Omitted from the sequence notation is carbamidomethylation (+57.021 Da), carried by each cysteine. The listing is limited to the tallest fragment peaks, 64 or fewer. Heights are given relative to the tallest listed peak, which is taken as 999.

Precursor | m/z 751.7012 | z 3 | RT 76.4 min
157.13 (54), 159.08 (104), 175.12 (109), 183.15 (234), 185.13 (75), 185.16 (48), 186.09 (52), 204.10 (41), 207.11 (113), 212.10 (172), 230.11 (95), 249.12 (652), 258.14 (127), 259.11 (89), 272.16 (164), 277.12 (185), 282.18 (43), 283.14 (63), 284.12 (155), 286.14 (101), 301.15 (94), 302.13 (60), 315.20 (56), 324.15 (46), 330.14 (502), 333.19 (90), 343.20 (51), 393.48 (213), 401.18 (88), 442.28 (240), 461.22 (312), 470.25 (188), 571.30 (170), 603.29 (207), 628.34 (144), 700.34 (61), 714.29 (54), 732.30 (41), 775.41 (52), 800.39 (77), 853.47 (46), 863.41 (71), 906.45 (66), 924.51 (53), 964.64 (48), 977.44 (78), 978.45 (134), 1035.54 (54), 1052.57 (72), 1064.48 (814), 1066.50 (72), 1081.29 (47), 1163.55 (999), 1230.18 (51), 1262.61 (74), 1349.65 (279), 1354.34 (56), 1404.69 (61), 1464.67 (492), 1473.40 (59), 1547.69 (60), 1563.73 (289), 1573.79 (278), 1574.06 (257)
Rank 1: EFAASAIVDSVVSNYETHWK (99%)
Mods: none
Chemical formula: C102H149N25O33
Theoretical neutral mass: 2252.0750 Da
Backbone bonds with an ion: 13 of 19
Measured neutral mass: 2252.082 Da
Stretches of unproven order: E1-F2, A3-I7, W19-K20
Explained peaks:
1163.55 → y9
1064.48 → y8
249.12 → a2
330.14 → b3-H2O
1464.67 → y12
1563.73 → y13
1349.65 → y11
470.25 → y3
277.12 → b2
212.10 → AAS-H2O internal
571.30 → y4
272.16 → SAI internal
284.12 → VDS-H2O internal
159.08 → AS internal
230.11 → AAS internal
301.15 → VSN internal
333.19 → y2
259.11 → b2-H2O
401.18 → b4-H2O
977.44 → y7
185.13 → AI internal
1262.61 → y10
863.41 → y6
283.14 → VSN-H2O internal
700.34 → y5
302.13 → VDS internal
157.13 → AI-CO internal
343.20 → ASAI internal
324.15 → HW internal

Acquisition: Sample: Schistosoma mansoni. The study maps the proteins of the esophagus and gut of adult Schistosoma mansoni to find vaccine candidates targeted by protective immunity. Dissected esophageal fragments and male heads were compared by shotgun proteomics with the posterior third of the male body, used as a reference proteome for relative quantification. Experimental condition: material: esophageal fragment; time: adult, 45 days after mouse infection. Peptides were produced with trypsin as the protease.